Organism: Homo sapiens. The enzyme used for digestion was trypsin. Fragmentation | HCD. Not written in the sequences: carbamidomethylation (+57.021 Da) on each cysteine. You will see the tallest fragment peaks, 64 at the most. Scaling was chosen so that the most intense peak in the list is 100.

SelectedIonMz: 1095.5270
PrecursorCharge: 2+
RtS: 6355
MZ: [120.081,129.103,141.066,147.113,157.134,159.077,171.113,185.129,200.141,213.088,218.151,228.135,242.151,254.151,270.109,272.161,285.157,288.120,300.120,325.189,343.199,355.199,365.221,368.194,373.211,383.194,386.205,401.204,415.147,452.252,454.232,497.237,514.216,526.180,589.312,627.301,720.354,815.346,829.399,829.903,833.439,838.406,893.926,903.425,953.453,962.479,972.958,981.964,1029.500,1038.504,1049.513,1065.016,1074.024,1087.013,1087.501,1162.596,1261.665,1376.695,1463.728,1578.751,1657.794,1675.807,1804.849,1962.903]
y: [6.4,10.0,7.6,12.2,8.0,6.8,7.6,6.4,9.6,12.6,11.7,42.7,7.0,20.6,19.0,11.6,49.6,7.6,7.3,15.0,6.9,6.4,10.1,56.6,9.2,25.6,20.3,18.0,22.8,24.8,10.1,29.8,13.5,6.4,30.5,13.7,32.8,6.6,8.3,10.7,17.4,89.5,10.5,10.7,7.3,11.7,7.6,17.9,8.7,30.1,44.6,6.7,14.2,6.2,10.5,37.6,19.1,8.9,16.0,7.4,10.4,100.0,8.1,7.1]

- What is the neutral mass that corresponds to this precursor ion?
  2189.039 Da; that is (m/z − 1.00728) times 2.

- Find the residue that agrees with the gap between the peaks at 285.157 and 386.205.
  Here the gap is 101.048, a match for threonine (T) with its residue mass of 101.048.

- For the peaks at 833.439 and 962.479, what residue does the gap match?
  A gap of 129.040 fits glutamate (E), residue mass 129.043.

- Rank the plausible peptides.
  1. [Carbamyl]-AIGTEPDSDVLSEIMHSFAK, 99%

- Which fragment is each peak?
  y15 at 1675.807, y15++ at 838.406, b4-H2O at 368.194, b3 at 285.157, y9 at 1049.513, b2 at 228.135, y10 at 1162.596, y6 at 720.354, y5 at 589.312, y19++ at 1038.504, b5-H2O at 497.237, y4 at 452.252, int(PDSD) at 415.147, int(IGT-H2O) at 254.151, b4 at 386.205, y11 at 1261.665, int(GTE-H2O) at 270.109, int(IGTE) at 401.204, y18++ at 981.964, y7 at 833.439, y13 at 1463.728, int(PDSDVL) at 627.301, int(PDSDV) at 514.216, int(PD) at 213.088, y1 at 147.113, y8 at 962.479, y2 at 218.151, int(IGT) at 272.161, y15-H2O++ M+1 at 829.903, y16-H2O++ at 893.926, y15-H2O at 1657.794, y3 at 365.221, y1-H2O at 129.103, a2 at 200.141, y12 at 1376.695, y19-H2O++ at 1029.500, y15-H2O++ at 829.399, y16 at 1804.849, y18-H2O++ at 972.958, int(GTE) at 288.120, int(GT-H2O) at 141.066, int(IG) at 171.113, y14 at 1578.751, y17++ at 953.453, int(PDS) at 300.120, y18 at 1962.903, int(GT) at 159.077, imm F at 120.081, p-NH3++ at 1087.013

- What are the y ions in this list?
  y1, y2, y3, y4, y5, y6, y7, y8, y9, y10, y11, y12, y13, y14, y15, y16, y17, y18 and y19.

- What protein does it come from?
  Importin-5 (IPO5, O00410), residues 756 to 775.

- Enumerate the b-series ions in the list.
  b2, b3 and b4.

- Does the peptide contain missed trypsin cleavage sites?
  It has none.